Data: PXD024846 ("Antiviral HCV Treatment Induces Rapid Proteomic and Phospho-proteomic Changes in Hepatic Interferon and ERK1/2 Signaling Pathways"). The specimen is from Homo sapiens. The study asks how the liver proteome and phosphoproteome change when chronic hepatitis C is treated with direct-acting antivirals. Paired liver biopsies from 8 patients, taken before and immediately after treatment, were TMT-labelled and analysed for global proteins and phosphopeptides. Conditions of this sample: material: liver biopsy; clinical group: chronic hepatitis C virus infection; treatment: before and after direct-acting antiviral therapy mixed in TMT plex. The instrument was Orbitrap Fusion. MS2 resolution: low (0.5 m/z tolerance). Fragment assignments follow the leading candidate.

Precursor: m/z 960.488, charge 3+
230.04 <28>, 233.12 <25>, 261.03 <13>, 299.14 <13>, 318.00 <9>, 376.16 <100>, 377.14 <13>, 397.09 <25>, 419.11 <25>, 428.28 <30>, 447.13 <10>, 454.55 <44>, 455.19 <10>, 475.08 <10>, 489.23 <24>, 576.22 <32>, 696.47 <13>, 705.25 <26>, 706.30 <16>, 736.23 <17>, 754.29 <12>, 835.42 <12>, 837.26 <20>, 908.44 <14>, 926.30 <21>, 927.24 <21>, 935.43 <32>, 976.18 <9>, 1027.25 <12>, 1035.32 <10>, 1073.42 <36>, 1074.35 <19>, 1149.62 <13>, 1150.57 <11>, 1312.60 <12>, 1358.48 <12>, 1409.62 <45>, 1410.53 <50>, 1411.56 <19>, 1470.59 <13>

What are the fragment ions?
[(376.16, "y1"), (489.23, "y2"), (576.22, "y3"), (935.43, "y6"), (1149.62, "y8"), (1312.60, "y9"), (1409.62, "y10"), (397.09, "b1"), (754.29, "b4"), (428.28, "b5++"), (926.30, "b6"), (1073.42, "b7"), (1470.59, "b11"), (696.47, "y10-H2O++"), (837.26, "b5-H2O"), (705.25, "y4 or y10++"), (736.23, "b4-H2O or b11++"), (377.14, "y1 isotope"), (1074.35, "b7 isotope"), (1150.57, "y8 isotope"), (1410.53, "y10 isotope")]

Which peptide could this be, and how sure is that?
[+229.1629]-S[+79.9663]PPYTAFLGNLPYDVTEESIK[+229.1629]
Confidence: confident, 98%
Also possible: none found

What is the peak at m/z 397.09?
You are looking at b1 at m/z 397.09, which corresponds to the first residue (S), charge 1+.

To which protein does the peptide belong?
Eukaryotic translation initiation factor 4B (EIF4B, P23588), residues 93 to 113.

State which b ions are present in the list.
b1, b4, b5, b6, b7 and b11.

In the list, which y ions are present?
y1, y2, y3, y6, y8, y9 and y10.